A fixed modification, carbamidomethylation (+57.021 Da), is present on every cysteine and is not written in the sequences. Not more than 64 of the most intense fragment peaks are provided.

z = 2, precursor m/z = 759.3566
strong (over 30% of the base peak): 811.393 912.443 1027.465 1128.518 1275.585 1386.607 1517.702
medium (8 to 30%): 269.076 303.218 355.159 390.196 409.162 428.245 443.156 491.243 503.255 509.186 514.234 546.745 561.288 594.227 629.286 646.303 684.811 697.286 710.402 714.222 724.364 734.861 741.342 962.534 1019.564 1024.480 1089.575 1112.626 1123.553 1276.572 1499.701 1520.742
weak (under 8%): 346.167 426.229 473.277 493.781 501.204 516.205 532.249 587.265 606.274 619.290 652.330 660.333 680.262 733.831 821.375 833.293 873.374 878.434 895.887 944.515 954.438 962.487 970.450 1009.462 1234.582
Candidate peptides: {"LEFTDTSYEEKR": "confident, 99%"}
Modified residues: none | Mass error: -3.9 ppm | Backbone bonds with an ion: 7 of 11 | Protein: Glutathione S-transferase Mu 5 (Gstm5, P48774) | Species: Mus musculus | Cleavage: one end was not made by the enzyme | Order not fixed by the main ion series: L1-E2, Y8-E10, K11-R12
Interpreted peaks: 811.393 y6; 1517.702 parent; 1128.518 y9; 1027.465 y8; 1275.585 y10; 912.443 y7; 1386.607 y11-H2O; 514.234 y8++; 390.196 b3; 303.218 y2; 491.243 b4; 724.364 y5; 629.286 y10-H2O++; 509.186 int(SYEE); 606.274 b5; 1009.462 y8-H2O

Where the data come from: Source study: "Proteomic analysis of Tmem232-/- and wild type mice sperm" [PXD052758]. The sample derives from Mus musculus. The sample: material: sperm from caudal epididymis; time: 8 weeks old; multiplexed genotypes: Tmem232 knockout and wild type. Enzyme: trypsin. Instrument: timsTOF Pro. Peaks come from MaxQuant's processed lists, in which most multiply charged fragments are given as 1+.